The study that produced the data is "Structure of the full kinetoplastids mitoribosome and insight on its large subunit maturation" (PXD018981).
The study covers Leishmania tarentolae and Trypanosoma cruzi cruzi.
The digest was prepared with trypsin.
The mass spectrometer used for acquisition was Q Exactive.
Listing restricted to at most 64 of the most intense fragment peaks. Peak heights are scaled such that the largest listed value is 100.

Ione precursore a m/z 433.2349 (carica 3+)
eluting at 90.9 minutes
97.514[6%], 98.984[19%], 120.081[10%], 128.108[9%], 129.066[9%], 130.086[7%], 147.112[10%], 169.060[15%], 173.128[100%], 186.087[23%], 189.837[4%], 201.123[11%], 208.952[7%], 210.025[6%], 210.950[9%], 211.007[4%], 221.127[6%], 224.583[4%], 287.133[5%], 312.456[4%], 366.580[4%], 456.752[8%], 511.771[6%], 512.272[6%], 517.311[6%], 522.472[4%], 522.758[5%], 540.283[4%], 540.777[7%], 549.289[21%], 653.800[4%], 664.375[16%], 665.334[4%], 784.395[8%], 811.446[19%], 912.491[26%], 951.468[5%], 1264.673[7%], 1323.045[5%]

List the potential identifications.
SLGQTFFRVDK
Match probability: 0.99
Close rivals: n/a

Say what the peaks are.
120.08	imm F
130.09	y1-NH3
147.11	y1
173.13	a2
186.09	internal GQ
201.12	b2
287.13	internal GQT
456.75	y7^2+
511.77	y8-H2O^2+
512.27	y8-H2O^2+ isotope
517.31	y4
540.28	y9-H2O^2+
540.78	y9-NH3^2+
549.29	y9^2+
664.38	y5
811.45	y6
912.49	y7

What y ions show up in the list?
y1, y4, y5, y6, y7 and y9.

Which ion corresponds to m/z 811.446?
m/z 811.446 is assigned as y6, that is, the last 6 residues (FFRVDK), charge 1+.